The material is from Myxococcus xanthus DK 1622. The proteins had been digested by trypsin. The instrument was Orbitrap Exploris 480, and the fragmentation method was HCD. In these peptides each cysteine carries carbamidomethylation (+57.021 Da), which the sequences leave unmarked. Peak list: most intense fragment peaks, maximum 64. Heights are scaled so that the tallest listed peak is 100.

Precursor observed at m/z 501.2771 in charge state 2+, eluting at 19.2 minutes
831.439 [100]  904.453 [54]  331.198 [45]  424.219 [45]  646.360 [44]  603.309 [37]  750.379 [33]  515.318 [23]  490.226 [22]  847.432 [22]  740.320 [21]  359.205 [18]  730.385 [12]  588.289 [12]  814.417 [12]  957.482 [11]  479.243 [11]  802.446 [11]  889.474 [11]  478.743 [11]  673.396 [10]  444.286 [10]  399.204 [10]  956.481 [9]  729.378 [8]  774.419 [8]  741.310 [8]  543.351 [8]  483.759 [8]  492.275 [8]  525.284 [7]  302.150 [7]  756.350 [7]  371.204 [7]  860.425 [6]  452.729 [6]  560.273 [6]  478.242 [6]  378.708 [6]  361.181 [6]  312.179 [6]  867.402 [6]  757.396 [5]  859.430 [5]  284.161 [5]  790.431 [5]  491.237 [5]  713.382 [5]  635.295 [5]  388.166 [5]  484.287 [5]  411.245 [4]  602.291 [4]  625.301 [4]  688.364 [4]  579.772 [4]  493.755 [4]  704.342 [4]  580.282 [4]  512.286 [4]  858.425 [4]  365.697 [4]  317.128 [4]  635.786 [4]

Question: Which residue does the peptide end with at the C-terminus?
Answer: Lysine, i.e. K.

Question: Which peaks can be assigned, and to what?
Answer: 331.20 -> y3; 444.29 -> y4; 515.32 -> y5; 646.36 -> y6; 774.42 -> y7; 831.44 -> y8; 757.40 -> y7-NH3; 378.71 -> y7-H2O²⁺; 814.42 -> y8-NH3; 492.28 -> parent-H2O²⁺; 317.13 -> internal GQM; 388.17 -> internal GQMA

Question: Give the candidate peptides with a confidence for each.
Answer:
1. GIGQMAISPK - 99%
Probable second peptide in the scan: PGPFIEDAR (2+), giving 361.18 -> y3; 399.20 -> b4; 490.23 -> y4; 512.29 -> b5; 603.31 -> y5; 750.38 -> y6; 847.43 -> y7; 904.45 -> y8